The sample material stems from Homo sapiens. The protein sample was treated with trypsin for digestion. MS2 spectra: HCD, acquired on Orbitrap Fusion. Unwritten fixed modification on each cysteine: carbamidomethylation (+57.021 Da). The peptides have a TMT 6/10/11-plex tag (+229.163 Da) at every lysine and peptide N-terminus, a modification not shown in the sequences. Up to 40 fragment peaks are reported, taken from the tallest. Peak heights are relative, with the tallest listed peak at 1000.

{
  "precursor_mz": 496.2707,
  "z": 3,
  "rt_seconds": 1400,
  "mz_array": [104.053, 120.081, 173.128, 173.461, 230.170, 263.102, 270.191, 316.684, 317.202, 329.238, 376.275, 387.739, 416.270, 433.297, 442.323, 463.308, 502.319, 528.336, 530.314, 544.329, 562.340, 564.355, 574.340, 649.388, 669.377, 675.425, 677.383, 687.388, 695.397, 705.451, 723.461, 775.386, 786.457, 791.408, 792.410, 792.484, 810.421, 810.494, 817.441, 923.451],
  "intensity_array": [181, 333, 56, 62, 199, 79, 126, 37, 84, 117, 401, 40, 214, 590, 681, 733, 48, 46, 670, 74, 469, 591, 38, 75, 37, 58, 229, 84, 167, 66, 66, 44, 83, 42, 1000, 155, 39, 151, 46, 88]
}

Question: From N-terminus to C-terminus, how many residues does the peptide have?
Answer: Residues: 9.

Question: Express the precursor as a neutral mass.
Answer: The expression (m/z − 1.00728) × 3 evaluates to 1485.790 Da.

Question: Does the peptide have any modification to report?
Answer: The answer is no.

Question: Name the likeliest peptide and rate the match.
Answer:
* SVNFDMTSK (almost certain, 99%)

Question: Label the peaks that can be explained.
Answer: {"104.053": "immonium M", "120.081": "immonium F", "230.170": "tag ion", "263.102": "internal FD", "317.202": "b1", "376.275": "y1", "416.270": "b2", "463.308": "y2", "502.319": "a3", "530.314": "b3", "564.355": "y3", "649.388": "a4", "677.383": "b4", "695.397": "y4", "775.386": "b5-NH3", "792.410": "b5", "810.421": "y5", "923.451": "b6"}
Probable co-eluting peptide: VLPPSSLEGK (3+), giving y2 433.297, b2 442.323, y3 562.340, y4 675.425, b5 723.461, b6 810.494